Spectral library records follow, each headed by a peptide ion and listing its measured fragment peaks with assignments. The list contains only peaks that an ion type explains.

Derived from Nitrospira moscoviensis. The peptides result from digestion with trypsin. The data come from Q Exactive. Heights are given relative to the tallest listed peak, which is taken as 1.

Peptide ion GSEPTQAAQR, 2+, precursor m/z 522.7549
74.060(0.14) immonium T
84.045(0.20) immonium E-H2O
101.071(0.15) immonium Q
102.055(1.00) immonium E
117.065(0.15) a2
127.050(0.55) b2-H2O
145.060(0.18) b2
158.091(0.12) y1-NH3
175.118(0.56) y1
256.091(0.26) b3-H2O
303.176(0.20) y2
327.165(0.15) internal PTQ
374.212(0.33) y3
386.208(0.62) y7++
445.248(0.44) y4
573.306(0.43) y5
674.351(0.48) y6
771.406(0.99) y7
Confidence in the match: 0.99

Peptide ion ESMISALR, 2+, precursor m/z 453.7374
84.045(0.10) immonium E-H2O
86.097(1.00) immonium L/I
102.055(0.14) a1
104.053(0.65) immonium M
112.087(0.02) immonium R-NH3
131.081(0.05) internal SA-CO
158.092(0.04) y1-NH3
159.076(0.06) internal SA
173.128(0.04) internal IS-CO
175.118(0.29) y1
183.112(0.02) internal IS-H2O
185.128(0.02) internal AL
189.086(0.10) a2
191.084(0.03) internal SM-CO
199.070(0.14) b2-H2O
201.123(0.03) internal IS
217.081(0.09) b2
217.136(0.15) internal MI-CO
219.079(0.03) internal SM
245.130(0.02) internal MI
271.175(0.09) y2-NH3
288.201(0.06) y2
330.110(0.11) b3-H2O
342.212(0.02) y3-NH3
359.238(0.15) y3
429.243(0.04) y4-NH3
446.270(0.96) y4
541.340(0.02) y5-H2O
559.354(0.38) y5
690.394(0.12) y6
777.426(0.03) y7
Confidence in the match: 0.99

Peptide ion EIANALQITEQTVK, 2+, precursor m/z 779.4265
129.101(0.11) y1-H2O
130.085(0.07) y1-NH3
147.112(0.18) y1
158.092(0.08) internal AN-CO
186.087(0.49) internal AN
212.102(0.13) internal QT-H2O
215.138(1.00) a2
225.122(0.14) b2-H2O
230.113(0.05) internal QT
242.149(0.16) internal LQ
243.132(0.29) b2
246.180(0.06) y2
257.123(0.32) internal ANA
296.159(0.14) b3-H2O
299.170(0.09) internal IAN
314.170(0.12) b3
341.143(0.07) internal TEQ-H2O
347.228(0.12) y3
359.156(0.07) internal TEQ
370.206(0.08) internal IANA
410.202(0.13) b4-H2O
411.188(0.10) b4-NH3
428.212(0.06) b4
458.260(0.09) y4-NH3
475.287(0.15) y4
481.239(0.43) b5-H2O
499.250(0.12) b5
604.328(0.13) y5
705.373(0.31) y6
818.458(0.37) y7
929.489(0.24) y8-NH3
946.513(0.31) y8
1059.595(0.27) y9
1130.641(0.10) y10
1244.675(0.12) y11
1315.715(0.08) y12
Confidence in the match: 0.99

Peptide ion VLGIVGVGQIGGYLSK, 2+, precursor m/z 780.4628
129.103(0.59) y1-H2O
130.086(0.11) y1-NH3
136.076(0.40) immonium Y
147.113(0.20) y1
185.165(0.58) a2
213.160(0.52) b2
234.144(0.15) y2
270.182(1.00) b3
278.114(0.07) internal GGY
284.199(0.16) internal LGI
327.204(0.12) internal GIVG
355.270(0.36) a4
369.253(0.10) internal IVGV
383.267(0.11) b4
567.314(0.11) y5
624.337(0.27) y6
737.424(0.13) y7
922.498(0.26) y9
1078.592(0.33) y11
1177.661(0.19) y12
Confidence in the match: 0.99